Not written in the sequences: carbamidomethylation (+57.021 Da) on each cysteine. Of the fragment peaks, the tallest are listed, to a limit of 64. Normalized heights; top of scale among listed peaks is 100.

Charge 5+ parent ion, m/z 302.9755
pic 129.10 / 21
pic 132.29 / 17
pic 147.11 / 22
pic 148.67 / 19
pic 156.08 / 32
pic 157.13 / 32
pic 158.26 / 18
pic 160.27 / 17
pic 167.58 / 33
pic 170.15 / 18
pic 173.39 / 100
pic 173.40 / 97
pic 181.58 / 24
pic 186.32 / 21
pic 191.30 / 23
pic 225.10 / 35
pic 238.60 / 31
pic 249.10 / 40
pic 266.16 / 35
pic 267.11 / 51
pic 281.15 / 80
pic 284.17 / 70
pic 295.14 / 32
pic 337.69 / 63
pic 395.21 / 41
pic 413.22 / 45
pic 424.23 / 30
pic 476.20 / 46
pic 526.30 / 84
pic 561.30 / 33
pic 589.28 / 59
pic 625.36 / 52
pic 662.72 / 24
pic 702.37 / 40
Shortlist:
1. AIIHSHGGIVLEHK | 0.90
Mods: none
Elemental formula: C68H111N21O18
Calculated monoisotopic mass: 1509.8416 Da
Bond coverage: 5 of 13
From protein: Acetyl-coenzyme A synthetase (acsA3, A0A0D8FSF9)
Protein positions: 275-288
Protein's organism: Ferrimicrobium acidiphilum
Measured neutral mass: 1509.841 Da
Residues the ladder does not order: A1-I9
Fragment annotation: {"147.11": "y1", "284.17": "y2", "413.22": "y3", "526.30": "y4", "625.36": "y5", "129.10": "y1-H2O", "266.16": "y2-H2O", "395.21": "y3-H2O", "157.13": "a2"}

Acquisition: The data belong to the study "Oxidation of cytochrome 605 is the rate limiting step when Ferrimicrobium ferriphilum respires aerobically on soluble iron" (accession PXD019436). Sample organism: Ferrimicrobium acidiphilum DSM 19497. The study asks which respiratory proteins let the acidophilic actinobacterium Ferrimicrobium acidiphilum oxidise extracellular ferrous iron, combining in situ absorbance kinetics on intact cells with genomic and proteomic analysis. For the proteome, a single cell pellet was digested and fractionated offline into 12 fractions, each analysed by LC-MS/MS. The sample: run type: fraction series; strain: DSM 19497; material: cells; fraction: basic reverse phase fraction 10. The digest was prepared with trypsin. The peptide ions were fragmented by HCD; the mass spectrometer was Orbitrap Fusion.